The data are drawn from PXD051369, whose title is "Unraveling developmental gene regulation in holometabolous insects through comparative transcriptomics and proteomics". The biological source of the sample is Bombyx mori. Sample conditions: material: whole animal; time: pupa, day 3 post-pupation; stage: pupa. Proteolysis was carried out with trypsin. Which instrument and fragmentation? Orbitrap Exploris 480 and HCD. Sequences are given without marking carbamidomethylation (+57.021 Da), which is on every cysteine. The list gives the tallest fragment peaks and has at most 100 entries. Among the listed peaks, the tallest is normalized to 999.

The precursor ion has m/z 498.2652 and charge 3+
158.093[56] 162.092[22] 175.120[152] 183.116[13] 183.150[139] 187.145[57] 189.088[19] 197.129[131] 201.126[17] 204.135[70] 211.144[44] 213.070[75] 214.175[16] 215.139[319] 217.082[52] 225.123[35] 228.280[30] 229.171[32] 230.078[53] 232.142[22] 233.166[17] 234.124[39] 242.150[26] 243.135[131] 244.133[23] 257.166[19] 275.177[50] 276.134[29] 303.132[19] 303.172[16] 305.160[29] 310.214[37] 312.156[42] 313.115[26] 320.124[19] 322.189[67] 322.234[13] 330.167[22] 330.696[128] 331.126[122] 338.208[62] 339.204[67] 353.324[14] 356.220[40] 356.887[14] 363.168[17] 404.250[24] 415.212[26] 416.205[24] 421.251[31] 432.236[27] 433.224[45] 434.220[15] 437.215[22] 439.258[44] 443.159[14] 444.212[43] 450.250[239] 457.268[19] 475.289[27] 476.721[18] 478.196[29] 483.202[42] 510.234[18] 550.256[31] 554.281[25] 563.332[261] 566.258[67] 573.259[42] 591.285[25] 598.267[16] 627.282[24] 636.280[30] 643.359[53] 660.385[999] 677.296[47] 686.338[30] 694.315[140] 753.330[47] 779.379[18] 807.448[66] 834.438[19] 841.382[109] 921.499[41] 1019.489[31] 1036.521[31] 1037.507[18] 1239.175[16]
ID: EIITDNFPIQFR, probability 0.99
PTMs: none; Monoisotopic mass: 1491.7722 Da; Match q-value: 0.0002; Protein match: 30K protein 24 (101735775, H9B457); Residues: 80-91; Organism: Bombyx mori; Observed mass: 1491.774 Da; Residues whose order the peaks leave open: E1-I2
Fragment ions: 175.120 is y1; 322.189 is y2; 450.250 is y3; 563.332 is y4; 660.385 is y5; 330.696 is y5++; 807.448 is y6; 921.499 is y7; 1036.521 is y8; 243.135 is b2; 356.220 is b3; 457.268 is b4; 686.338 is b6; 158.093 is y1-NH3; 305.160 is y2-NH3; 432.236 is y3-H2O; 433.224 is y3-NH3; 643.359 is y5-NH3; 1019.489 is y8-NH3; 225.123 is b2-H2O; 338.208 is b3-H2O; 439.258 is b4-H2O; 554.281 is b5-H2O; 215.139 is a2; 183.150 is internal PI-CO; 189.088 is internal TD-CO; 211.144 is internal PI; 217.082 is internal TD; 230.078 is internal DN; 242.150 is internal IQ; 276.134 is internal QF; 312.156 is internal ITD-H2O; 313.115 is internal TDN-H2O; 330.167 is internal ITD; 331.126 is internal TDN; 339.204 is internal PIQ; 444.212 is internal ITDN; 478.196 is internal TDNF